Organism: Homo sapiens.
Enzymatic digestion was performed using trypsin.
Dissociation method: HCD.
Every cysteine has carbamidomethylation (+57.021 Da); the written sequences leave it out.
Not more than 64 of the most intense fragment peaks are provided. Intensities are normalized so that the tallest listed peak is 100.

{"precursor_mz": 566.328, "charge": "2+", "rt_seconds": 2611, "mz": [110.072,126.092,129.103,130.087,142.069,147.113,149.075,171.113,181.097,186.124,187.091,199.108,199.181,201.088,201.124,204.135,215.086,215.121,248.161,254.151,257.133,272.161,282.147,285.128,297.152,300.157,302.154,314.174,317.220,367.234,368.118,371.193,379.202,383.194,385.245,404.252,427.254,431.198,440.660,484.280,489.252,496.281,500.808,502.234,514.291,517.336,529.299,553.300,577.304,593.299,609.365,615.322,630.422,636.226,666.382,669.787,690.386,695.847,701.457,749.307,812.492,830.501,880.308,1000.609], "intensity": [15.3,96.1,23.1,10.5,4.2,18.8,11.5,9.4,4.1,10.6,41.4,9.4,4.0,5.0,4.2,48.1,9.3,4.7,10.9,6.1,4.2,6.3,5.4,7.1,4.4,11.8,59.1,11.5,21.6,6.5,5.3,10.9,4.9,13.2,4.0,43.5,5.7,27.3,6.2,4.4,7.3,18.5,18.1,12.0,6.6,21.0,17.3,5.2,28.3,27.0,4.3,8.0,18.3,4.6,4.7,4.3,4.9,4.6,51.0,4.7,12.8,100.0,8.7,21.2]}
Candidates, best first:
  MK(ac)EALLSIGK	0.60
  (ac)-MKEALLSIGK	0.35
Species: Homo sapiens | Neutral mass: 1130.641 Da
Peak identities (first sequence): immonium K(ac)-17 126.092 | y1-18 129.103 | y1-17 130.087 | y1 147.113 | int. IG 171.113 | y2-18 186.124 | int. EA 201.088 | int. LS 201.124 | y2 204.135 | int. K(ac)E-28 272.161 | int. K(ac)E-18 282.147 | b2-17 285.128 | int. K(ac)E 300.157 | b2 302.154 | int. EAL 314.174 | y3 317.220 | int. K(ac)EA 371.193 | int. ALLS 385.245 | y4 404.252 | int. EALL 427.254 | b3 431.198 | int. K(ac)EAL 484.280 | y9(2+) 500.808 | b4 502.234 | y5 517.336 | b5 615.322 | y6 630.422 | y7 701.457 | y8-18 812.492 | y8 830.501 | y9 1000.609